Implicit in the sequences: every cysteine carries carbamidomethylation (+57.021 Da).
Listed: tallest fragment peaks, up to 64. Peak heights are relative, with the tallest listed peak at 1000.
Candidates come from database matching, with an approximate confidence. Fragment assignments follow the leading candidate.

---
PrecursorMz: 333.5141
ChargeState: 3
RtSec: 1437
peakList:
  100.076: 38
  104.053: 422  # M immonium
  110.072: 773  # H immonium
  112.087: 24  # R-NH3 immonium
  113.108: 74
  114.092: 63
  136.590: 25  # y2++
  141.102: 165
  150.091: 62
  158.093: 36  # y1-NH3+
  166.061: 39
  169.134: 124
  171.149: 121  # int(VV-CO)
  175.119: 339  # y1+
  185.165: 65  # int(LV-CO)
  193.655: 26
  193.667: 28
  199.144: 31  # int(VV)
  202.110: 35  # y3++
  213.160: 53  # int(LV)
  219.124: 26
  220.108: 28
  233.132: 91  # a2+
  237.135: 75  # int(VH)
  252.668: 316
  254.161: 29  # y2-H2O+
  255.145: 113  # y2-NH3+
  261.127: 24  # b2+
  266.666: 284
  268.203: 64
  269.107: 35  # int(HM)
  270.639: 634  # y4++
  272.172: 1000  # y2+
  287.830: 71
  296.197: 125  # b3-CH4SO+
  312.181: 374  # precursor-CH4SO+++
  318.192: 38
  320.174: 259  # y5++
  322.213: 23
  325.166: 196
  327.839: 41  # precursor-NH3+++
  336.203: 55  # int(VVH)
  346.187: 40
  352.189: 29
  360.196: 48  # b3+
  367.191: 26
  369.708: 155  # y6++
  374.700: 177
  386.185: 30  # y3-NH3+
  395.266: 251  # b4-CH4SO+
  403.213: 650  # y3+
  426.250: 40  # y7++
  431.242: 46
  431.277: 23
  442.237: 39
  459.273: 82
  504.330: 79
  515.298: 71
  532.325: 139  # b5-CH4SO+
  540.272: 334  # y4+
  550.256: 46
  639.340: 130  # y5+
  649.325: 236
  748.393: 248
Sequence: M[Oxidation]LVVHMPR
Certainty: 99%
Molecular formula: C43H75N13O10S2 | Calculated monoisotopic mass: 997.5201 Da | Intensity explained: 70% | Backbone bonds with an ion: 7 of 7

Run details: Derived from Homo sapiens. Precursor fragmentation: HCD.